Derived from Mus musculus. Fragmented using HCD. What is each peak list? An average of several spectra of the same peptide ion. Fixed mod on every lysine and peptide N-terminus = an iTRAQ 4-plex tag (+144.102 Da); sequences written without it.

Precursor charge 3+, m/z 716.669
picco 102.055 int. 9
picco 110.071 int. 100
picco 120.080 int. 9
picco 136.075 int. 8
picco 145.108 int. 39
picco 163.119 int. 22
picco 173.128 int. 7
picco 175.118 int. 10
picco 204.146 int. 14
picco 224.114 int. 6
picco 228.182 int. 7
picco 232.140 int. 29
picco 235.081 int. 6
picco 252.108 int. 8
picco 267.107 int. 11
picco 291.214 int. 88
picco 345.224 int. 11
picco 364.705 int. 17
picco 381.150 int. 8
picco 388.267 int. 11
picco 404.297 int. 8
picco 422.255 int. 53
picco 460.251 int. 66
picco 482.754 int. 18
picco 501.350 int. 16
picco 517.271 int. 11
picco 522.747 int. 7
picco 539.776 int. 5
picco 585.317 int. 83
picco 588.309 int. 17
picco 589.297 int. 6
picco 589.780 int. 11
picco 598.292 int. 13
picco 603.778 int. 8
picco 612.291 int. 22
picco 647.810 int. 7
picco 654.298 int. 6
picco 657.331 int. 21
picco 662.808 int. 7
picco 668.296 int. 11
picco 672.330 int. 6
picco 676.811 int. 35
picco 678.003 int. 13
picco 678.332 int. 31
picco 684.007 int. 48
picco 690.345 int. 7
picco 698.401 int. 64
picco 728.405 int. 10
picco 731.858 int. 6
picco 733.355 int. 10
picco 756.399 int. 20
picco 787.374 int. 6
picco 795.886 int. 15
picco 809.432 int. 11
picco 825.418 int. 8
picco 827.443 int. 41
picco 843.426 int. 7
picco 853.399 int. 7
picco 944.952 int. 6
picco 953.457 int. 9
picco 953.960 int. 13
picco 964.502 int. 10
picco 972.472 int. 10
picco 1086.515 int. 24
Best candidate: SLDGAS(ph)VSENHEIYMK
Est. probability: 95%
PTMs: phosphorylation on S6 | Chemical formula: C83[13C]6H143N22[15N]2O33PS | Calculated mass: 2146.9850 Da | Share of listed intensity explained: 77% | Protein match: Band 4.1-like protein 3 (Epb41l3, Q9WV92) | Location: 451-466
Fragment ions: 110.07 imm H, 291.21 y1, 585.32 y3, 460.25 b3, 698.40 y4, 422.26 y2, 684.01 p-H3PO4³⁺, 827.44 y5, 145.11 whole tag, 676.81 b12-H3PO4²⁺, 232.14 b1, 1086.52 b10-H3PO4, 612.29 b11-H3PO4²⁺, 657.33 b6-H3PO4, 756.40 b7-H3PO4, 482.75 y6²⁺, 588.31 b5, 795.89 y13-H3PO4²⁺, 204.15 a1, 267.11 internal HE, 517.27 b4, 345.22 b2, 809.43 y5-H2O, 964.50 y6, 733.36 b13-H3PO4²⁺, 972.47 b9-H3PO4, 102.06 imm E, 252.11 internal NH, 136.08 imm Y, 381.15 internal ENH, 647.81 y9²⁺, 843.43 b8-H3PO4, 853.40 y14-H3PO4²⁺, 731.86 y11-H3PO4²⁺, 224.11 internal NH-CO, 539.78 y7²⁺